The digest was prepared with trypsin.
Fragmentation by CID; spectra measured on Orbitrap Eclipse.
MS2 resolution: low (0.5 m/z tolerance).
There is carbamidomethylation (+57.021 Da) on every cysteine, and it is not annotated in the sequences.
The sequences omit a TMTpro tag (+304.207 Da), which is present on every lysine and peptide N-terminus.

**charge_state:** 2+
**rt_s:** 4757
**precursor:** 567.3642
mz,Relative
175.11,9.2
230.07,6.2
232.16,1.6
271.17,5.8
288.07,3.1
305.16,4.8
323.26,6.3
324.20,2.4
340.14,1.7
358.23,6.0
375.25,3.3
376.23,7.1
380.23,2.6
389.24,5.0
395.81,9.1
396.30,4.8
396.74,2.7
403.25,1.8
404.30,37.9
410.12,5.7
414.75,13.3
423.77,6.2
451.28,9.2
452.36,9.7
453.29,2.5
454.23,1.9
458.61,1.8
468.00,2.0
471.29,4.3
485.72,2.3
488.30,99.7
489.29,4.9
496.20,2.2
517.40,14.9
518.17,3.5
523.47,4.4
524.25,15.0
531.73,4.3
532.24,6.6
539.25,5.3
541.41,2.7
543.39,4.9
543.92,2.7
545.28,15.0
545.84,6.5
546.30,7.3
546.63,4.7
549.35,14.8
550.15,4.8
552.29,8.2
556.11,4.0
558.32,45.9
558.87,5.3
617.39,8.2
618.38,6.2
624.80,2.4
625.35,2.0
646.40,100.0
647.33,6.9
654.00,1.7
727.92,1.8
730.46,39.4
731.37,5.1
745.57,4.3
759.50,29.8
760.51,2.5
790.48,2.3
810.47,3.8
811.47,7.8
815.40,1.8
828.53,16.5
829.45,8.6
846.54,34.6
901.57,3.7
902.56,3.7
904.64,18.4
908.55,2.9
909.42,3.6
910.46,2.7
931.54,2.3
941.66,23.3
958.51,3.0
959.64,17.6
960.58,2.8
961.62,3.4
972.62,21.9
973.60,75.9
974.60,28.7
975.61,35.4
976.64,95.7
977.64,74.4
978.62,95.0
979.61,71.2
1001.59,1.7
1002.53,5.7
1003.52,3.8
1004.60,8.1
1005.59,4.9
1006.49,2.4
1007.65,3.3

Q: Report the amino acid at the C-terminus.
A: Arginine [R].

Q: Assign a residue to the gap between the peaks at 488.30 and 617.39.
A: The step is 129.09; glutamate (E) has residue mass 129.04 and matches it.

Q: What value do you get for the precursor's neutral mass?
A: The expression (m/z − 1.00728) × 2 evaluates to 1132.714 Da.

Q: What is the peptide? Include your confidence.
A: VLELSLR
Certainty: confident, 99%
Not ruled out: none in contention

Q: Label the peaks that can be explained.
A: y1 at 175.11; y2-NH3 at 271.17; y3-NH3 at 358.23; y3 at 375.25; a1 at 376.23; b1 at 404.30; y4-NH3 at 471.29; y4 at 488.30; b2 at 517.40; parent-H2O++ at 558.32; y5 at 617.39; b3 at 646.40; b3 isotope at 647.33; y6 at 730.46; y6 isotope at 731.37; b4 at 759.50; b4 isotope at 760.51; b5-H2O at 828.53; b5-H2O isotope at 829.45; b5 at 846.54; b6-H2O at 941.66; b6 at 959.64; b6 isotope at 960.58